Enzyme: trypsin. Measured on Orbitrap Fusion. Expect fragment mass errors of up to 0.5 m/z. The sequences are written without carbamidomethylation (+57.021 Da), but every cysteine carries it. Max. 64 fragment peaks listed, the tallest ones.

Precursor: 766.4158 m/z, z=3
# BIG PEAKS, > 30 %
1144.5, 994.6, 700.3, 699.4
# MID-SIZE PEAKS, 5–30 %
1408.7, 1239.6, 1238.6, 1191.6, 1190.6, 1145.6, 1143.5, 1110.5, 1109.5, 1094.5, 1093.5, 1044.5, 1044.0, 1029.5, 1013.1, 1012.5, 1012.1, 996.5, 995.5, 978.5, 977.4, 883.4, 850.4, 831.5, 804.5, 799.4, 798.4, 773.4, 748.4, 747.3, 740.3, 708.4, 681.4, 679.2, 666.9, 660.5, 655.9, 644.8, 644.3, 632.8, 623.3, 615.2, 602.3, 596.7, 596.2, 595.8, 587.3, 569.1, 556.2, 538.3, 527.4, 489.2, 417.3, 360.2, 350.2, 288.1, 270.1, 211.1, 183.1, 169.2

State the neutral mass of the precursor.
2296.226 Da [(m/z − 1.00728) × 3].

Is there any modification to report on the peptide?
Yes. The peptide carries the following: oxidation on M6.

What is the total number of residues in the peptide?
Its length is 21 residues.

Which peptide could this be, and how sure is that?
LPPILM(ox)AHGIEDPVVPIEQGR
Reliability: 0.99
Alternative assignments: none

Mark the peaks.
183.1 is a2; 211.1 is b2; 350.2 is y6++; 360.2 is y3; 489.2 is y4; 602.3 is y5; 681.4 is b6; 699.4 is y6; 700.3 is y6 iso1; 773.4 is y14++; 798.4 is y7; 799.4 is y7 iso1; 977.4 is y9-NH3; 994.6 is y9; 1044.5 is y19++; 1109.5 is y10; 1238.6 is y11; 1408.7 is y13

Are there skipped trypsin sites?
No, none.

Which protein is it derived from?
Phospholipase/Carboxylesterase (Tery_2641, Q111I8), residues 142 to 162.

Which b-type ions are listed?
b2 and b6.